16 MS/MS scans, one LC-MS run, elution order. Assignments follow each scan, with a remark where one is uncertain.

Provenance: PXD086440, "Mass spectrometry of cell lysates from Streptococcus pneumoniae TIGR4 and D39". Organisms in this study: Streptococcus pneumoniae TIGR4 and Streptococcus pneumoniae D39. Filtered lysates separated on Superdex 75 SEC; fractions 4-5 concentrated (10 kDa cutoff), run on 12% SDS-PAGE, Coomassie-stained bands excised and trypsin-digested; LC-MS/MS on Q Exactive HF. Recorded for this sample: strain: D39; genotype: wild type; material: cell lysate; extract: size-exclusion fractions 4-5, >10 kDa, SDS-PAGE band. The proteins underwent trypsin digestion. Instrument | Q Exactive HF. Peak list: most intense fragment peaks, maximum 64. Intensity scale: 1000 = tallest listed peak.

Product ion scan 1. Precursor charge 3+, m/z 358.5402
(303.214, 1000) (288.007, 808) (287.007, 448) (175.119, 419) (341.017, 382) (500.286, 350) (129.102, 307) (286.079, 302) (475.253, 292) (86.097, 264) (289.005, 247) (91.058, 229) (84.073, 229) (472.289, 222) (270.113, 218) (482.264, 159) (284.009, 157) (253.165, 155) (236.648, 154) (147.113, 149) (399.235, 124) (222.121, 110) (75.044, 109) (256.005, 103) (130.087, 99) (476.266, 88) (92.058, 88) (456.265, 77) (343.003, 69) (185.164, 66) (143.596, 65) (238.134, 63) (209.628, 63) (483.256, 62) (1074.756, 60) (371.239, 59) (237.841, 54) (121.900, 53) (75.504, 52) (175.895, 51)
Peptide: IRETVGDKR
Match probability: 99%
Formula: C44H80N16O15 | Protein: GMP synthase [glutamine-hydrolyzing] (guaA, Q04JQ8) | Species: Streptococcus pneumoniae | Measured neutral mass: 1072.599 Da | Order taken from the database: I1-E3
Assigned peaks:
- y1 +R, 175.119
- y2 +K, 303.214
- y3 2+ +D, 209.628
- y4 +G, 475.253
- y4 2+, 238.134
- b3 +IRE, 399.235
- b4 +T, 500.286
- y2-NH3 2+, 143.596
- b2-NH3, 253.165
- b4-H2O, 482.264
- b4-NH3, 483.256
- a3, 371.239
- a4, 472.289
- imm. L/I, 86.097

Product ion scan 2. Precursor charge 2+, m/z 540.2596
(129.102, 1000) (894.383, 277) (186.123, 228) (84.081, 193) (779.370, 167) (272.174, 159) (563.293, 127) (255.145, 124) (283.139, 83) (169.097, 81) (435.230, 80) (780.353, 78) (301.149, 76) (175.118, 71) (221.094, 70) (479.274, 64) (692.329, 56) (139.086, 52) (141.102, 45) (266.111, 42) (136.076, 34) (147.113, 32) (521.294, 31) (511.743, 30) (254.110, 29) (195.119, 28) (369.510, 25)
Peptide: GKDSEQYPR
Match probability: 99%
Formula: C45H70N14O17 | Protein: Beta sliding clamp (dnaN, O06672) | Species: Streptococcus pneumoniae | Measured neutral mass: 1078.505 Da | Order taken from the database: none
Assigned peaks:
- y1 +R, 175.118
- y2 +P, 272.174
- y3 +Y, 435.230
- y4 +Q, 563.293
- y5 +E, 692.329
- y6 +S, 779.370
- y7 +D, 894.383
- y8 2+ +K, 511.743
- b2 +GK, 186.123
- b3 +D, 301.149
- y2-NH3, 255.145
- b2-NH3, 169.097
- b3-H2O, 283.139
- imm. K-NH3, 84.081
- imm. Y, 136.076

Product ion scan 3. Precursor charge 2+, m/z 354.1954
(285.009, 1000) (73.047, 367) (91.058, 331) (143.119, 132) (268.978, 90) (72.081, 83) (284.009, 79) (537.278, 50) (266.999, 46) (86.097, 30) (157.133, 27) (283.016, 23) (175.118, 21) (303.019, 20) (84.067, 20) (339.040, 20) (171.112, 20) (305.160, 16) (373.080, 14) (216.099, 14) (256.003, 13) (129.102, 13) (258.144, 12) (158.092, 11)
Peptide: VAASGFR
Match probability: 70%
Measured neutral mass: 706.376 Da
Assigned peaks:
- y1 +R, 175.118
- y5, 537.278
- b2 +VA, 171.112
- y1-NH3, 158.092
- y2-NH3, 305.160
- a2, 143.119
- imm. V, 72.081

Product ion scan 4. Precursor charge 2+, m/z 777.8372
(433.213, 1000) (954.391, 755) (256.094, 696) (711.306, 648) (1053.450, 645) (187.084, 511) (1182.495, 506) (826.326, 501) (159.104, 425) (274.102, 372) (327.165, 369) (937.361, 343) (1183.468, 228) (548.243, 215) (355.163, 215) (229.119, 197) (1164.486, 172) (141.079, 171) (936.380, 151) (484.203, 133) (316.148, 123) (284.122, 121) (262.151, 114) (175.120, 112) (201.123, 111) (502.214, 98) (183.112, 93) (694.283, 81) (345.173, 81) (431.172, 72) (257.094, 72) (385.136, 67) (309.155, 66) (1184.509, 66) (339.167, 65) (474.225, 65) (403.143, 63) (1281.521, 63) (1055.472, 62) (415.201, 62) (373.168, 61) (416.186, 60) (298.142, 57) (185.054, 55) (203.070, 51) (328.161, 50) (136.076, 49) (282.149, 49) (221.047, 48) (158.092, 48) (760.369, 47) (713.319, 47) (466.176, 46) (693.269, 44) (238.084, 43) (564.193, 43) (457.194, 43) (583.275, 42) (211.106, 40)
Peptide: ADSVEVQDYDGNSR
Match probability: 99%
Formula: C62H95N19O28 | Protein: Glutamine--fructose-6-phosphate aminotransferase [isomerizing] (glmS, Q8DRA8) | Species: Streptococcus pneumoniae | Measured neutral mass: 1553.660 Da | Order taken from the database: A1-S3, G11-N12
Assigned peaks:
- y1 +R, 175.120
- y2 +S, 262.151
- y4 +GN, 433.213
- y5 +D, 548.243
- y6 +Y, 711.306
- y7 +D, 826.326
- y8 +Q, 954.391
- y9 +V, 1053.450
- y10 +E, 1182.495
- b3 +ADS, 274.102
- b4 +V, 373.168
- b5 +E, 502.214
- y1-NH3, 158.092
- y4-H2O, 415.201
- y4-NH3, 416.186
- y6-NH3, 694.283
- y8-H2O, 936.380
- y8-NH3, 937.361
- y10-H2O, 1164.486
- b3-H2O, 256.094
- b4-H2O, 355.163
- b5-H2O, 484.203
- b6-H2O, 583.275
- internal-VE-CO, 201.123
- internal-VE-H2O, 211.106
- internal-VE, 229.119
- internal-SVE, 316.148
- imm. Y, 136.076

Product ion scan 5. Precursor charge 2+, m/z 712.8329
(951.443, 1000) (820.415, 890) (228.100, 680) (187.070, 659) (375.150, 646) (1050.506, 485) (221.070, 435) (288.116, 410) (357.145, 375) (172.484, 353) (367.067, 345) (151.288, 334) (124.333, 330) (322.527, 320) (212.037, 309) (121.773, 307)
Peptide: STGEVMGSDATLEK
Match probability: 60%
Measured neutral mass: 1423.651 Da
Assigned peaks:
- y8, 820.415
- y9 +M, 951.443
- y10 +V, 1050.506
- b4, 375.150
- b3-H2O, 228.100
- b4-H2O, 357.145
- internal-GE, 187.070

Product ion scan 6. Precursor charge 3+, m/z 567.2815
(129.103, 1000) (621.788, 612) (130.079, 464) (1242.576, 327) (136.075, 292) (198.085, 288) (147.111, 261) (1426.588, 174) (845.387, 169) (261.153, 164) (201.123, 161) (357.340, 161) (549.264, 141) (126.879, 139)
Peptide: KTDLPSSDREFYNK
Match probability: 60%
Measured neutral mass: 1698.823 Da
Assigned peaks:
- y1 +K, 147.111
- y2 +N, 261.153
- y10, 1242.576
- y10 2+, 621.788
- y1-H2O, 129.103
- imm. Y, 136.075

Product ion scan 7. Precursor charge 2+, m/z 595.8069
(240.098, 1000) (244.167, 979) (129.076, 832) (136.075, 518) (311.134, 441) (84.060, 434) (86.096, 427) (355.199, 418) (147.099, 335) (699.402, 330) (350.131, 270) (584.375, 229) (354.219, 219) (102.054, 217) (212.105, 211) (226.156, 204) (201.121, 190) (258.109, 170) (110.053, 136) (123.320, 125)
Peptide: EQAYDLVQPK
Match probability: 90%
Formula: C53H83N13O18 | Protein: Adenylosuccinate lyase (purB, A0A0H2ZQC4) | Species: Streptococcus pneumoniae | Measured neutral mass: 1189.599 Da | Order taken from the database: E1-Q2, A3-Y4, L6-Q8, P9-K10
Assigned peaks:
- y2 +PK, 244.167
- y5 +LVQ, 584.375
- y6 +D, 699.402
- b2 +EQ, 258.109
- y2-H2O, 226.156
- y3-NH3, 355.199
- b2-H2O, 240.098
- b3-H2O, 311.134
- a1, 102.054
- imm. L/I, 86.096
- imm. Y, 136.075

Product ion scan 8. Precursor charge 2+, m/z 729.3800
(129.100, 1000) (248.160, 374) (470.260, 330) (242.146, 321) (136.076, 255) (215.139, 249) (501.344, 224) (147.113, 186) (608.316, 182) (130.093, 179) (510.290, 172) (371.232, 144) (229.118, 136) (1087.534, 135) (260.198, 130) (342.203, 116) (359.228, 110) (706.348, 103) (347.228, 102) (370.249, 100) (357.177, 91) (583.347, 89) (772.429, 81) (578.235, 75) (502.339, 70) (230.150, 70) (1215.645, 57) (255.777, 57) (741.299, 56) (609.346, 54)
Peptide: EIKGEEYVYVTK
Match probability: 99%
Formula: C67H104N14O22 | Protein: Glycine--tRNA ligase beta subunit (glyS, Q04JM8) | Species: Streptococcus pneumoniae | Measured neutral mass: 1456.745 Da | Order taken from the database: E1-I2, G4-E6, Y7-V8
Assigned peaks:
- y1 +K, 147.113
- y2 +T, 248.160
- y3 +V, 347.228
- y4 +Y, 510.290
- y6 +YV, 772.429
- y9 +GEE, 1087.534
- y10 +K, 1215.645
- y10 2+, 608.316
- b3 +EIK, 371.232
- y2-H2O, 230.150
- a2, 215.139
- imm. Y, 136.076

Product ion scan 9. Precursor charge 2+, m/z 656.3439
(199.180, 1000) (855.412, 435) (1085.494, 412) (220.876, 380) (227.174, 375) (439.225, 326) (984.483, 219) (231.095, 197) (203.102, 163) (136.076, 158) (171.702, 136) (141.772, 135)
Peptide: LITESLTDYTR
Match probability: 90%
Formula: C57H94N14O21 | Protein: Type I restriction-modification system, R subunit (hsdR, A0A0H2ZM06) | Species: Streptococcus pneumoniae | Measured neutral mass: 1310.673 Da | Order taken from the database: T3-E4, S5-D8, Y9-R11
Assigned peaks:
- y3 +YTR, 439.225
- y7, 855.412
- y9 +TE, 1085.494
- b2 +LI, 227.174
- a2, 199.180
- internal-TE-CO, 203.102
- internal-TE, 231.095
- imm. Y, 136.076

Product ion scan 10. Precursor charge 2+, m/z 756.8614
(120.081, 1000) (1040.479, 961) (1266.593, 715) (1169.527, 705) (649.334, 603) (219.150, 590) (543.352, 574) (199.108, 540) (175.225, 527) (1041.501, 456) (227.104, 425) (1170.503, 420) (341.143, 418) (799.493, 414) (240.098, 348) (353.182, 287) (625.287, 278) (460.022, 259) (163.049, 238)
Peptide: FVPENNYETMIR
Match probability: 90%
Formula: C67H101N17O21S | Protein: Cps2T (cps2T, Q9ZII4) | Species: Streptococcus pneumoniae | Measured neutral mass: 1511.708 Da | Order taken from the database: F1-V2, N5-Y7, E8-R12
Assigned peaks:
- y5, 649.334
- y8 +NNY, 1040.479
- y9 +E, 1169.527
- y10 +P, 1266.593
- y10-NH3 2+, 625.287
- a2, 219.150
- internal-PE-CO, 199.108
- internal-PE, 227.104
- internal-PEN, 341.143
- imm. F, 120.081

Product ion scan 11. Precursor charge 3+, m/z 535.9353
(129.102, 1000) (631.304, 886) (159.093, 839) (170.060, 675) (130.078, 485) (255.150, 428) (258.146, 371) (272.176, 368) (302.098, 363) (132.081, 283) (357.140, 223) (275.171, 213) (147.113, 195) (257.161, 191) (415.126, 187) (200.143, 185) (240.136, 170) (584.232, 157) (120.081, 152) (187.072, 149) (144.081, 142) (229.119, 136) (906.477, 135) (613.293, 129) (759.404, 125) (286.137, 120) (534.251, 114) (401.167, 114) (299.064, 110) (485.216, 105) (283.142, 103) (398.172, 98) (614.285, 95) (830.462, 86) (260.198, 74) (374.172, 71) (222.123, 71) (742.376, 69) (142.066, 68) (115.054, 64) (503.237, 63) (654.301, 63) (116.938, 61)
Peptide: WLDADVFKPSGDQK
Match probability: 90%
Formula: C73H108N18O23 | Protein: Valine--tRNA ligase (valS, Q97S45) | Species: Streptococcus pneumoniae | Measured neutral mass: 1604.784 Da | Order taken from the database: W1-F7, S10-D12
Assigned peaks:
- y1 +K, 147.113
- y2 +Q, 275.171
- y5 +SGD, 534.251
- y6 +P, 631.304
- y7 +K, 759.404
- y1-H2O, 129.102
- y2-H2O, 257.161
- y2-NH3, 258.146
- y6-H2O, 613.293
- y7-NH3, 742.376
- a2, 272.176
- internal-DAD, 302.098
- internal-PSGD, 357.140
- internal-DADV, 401.167
- imm. F, 120.081
- imm. W, 159.093

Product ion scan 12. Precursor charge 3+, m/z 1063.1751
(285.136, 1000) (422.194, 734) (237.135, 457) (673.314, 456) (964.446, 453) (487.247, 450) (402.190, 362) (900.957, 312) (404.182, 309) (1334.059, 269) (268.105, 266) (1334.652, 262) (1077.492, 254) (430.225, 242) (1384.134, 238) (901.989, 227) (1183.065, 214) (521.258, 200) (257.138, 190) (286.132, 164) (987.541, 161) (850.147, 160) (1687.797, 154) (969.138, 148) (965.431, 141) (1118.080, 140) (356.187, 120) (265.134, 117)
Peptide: FHHVSTDEVYGDLPLREDLPGHGEGPGEK
Match probability: 90%
Formula: C140H207N39O47 | Protein: dTDP-glucose 4,6-dehydratase (cps2N, Q04MA3) | Species: Streptococcus pneumoniae | Measured neutral mass: 3186.503 Da | Order taken from the database: F1-H2, S5-D12, P14-L19, P20-H22, G23-E24, P26-K29
Assigned peaks:
- y4, 430.225
- y5 +G, 487.247
- y7 +GE, 673.314
- y10 +PGH, 964.446
- y16, 1687.797
- y17 2+ +L, 900.957
- b2 +FH, 285.136
- b3 +H, 422.194
- b4 +V, 521.258
- b3-H2O, 404.182
- a2, 257.138
- internal-HV, 237.135

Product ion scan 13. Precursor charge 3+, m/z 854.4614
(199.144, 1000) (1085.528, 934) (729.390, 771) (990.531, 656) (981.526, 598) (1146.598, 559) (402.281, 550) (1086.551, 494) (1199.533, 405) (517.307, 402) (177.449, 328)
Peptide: VVAPTDPDRVVTIIGNANPDDKVR
Match probability: 90%
Formula: C110H185N33O37 | Protein: DNA-directed RNA polymerase subunit beta (rpoB, Q04IK6) | Species: Streptococcus pneumoniae | Measured neutral mass: 2560.362 Da | Order taken from the database: P4-I14, G15-N18, P19-D20, K22-R24
Assigned peaks:
- y3 +KVR, 402.281
- y4 +D, 517.307
- y6 +PD, 729.390
- y10, 1085.528
- y21 2+, 1146.598
- b2 +VV, 199.144
- y18-NH3 2+, 981.526

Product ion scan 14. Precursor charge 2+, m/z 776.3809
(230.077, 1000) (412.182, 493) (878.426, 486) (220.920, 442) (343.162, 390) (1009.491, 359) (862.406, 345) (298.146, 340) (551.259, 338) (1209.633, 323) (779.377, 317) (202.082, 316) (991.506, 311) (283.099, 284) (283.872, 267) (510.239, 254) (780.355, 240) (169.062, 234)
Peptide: NDISIFEDTQLEK
Match probability: 90%
Formula: C67H106N16O26 | Protein: UDP-N-acetylmuramoyl-tripeptide--D-alanyl-D-alanine ligase (murF, A0A0H2ZN51) | Species: Streptococcus pneumoniae | Measured neutral mass: 1550.747 Da | Order taken from the database: N1-D2, S4-I5, E7-K13
Assigned peaks:
- y7, 862.406
- y8 +F, 1009.491
- b2 +ND, 230.077
- b3 +I, 343.162
- b4-H2O, 412.182
- a2, 202.082

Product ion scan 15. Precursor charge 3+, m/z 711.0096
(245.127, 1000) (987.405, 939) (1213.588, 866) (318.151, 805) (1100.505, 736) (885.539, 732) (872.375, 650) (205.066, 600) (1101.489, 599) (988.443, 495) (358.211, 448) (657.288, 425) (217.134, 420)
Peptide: M(+15.99)GLENPFIIIDTNHDNSGK
Match probability: 45%
Alternative assignments: M(+15.99)GLENPFILIDTNHDNSGK (confidence 45%)
The I/L forms fit the peaks equally well.
Measured neutral mass: 2130.007 Da
Assigned peaks, taking the likeliest candidate:
- y6, 657.288
- y8 +TN, 872.375
- y9 +D, 987.405
- y10 +I, 1100.505
- y11 +I, 1213.588
- b2 +M(+15.99)G, 205.066
- b3 +L, 318.151
- internal-PF-CO, 217.134
- internal-PF, 245.127

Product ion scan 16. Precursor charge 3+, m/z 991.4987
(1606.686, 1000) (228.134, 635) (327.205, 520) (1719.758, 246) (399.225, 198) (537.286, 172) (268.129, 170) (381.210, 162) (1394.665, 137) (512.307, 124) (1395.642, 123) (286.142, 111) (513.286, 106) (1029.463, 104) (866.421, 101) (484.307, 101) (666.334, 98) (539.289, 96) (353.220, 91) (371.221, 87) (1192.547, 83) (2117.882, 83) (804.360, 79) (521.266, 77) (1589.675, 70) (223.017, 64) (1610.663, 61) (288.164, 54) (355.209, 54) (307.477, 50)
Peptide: INVLWASAPSTILPDTTYYAEEHPQR
Match probability: 90%
Formula: C135H202N34O42 | Protein: Endopeptidase O (pepO, A0A0H2ZQ35) | Species: Streptococcus pneumoniae | Measured neutral mass: 2971.474 Da | Order taken from the database: I1-N2, L4-L13, P14-T17, A20-E21, H23-R26
Assigned peaks:
- y4, 537.286
- y5 +E, 666.334
- y7 +AE, 866.421
- y8 +Y, 1029.463
- y9 +Y, 1192.547
- y13, 1606.686
- b2 +IN, 228.134
- b3 +V, 327.205
- y13-NH3, 1589.675
- internal-PST-H2O, 268.129
- internal-PST, 286.142
- internal-PSTI, 399.225
- internal-PSTIL, 512.307
- internal-NVLW, 513.286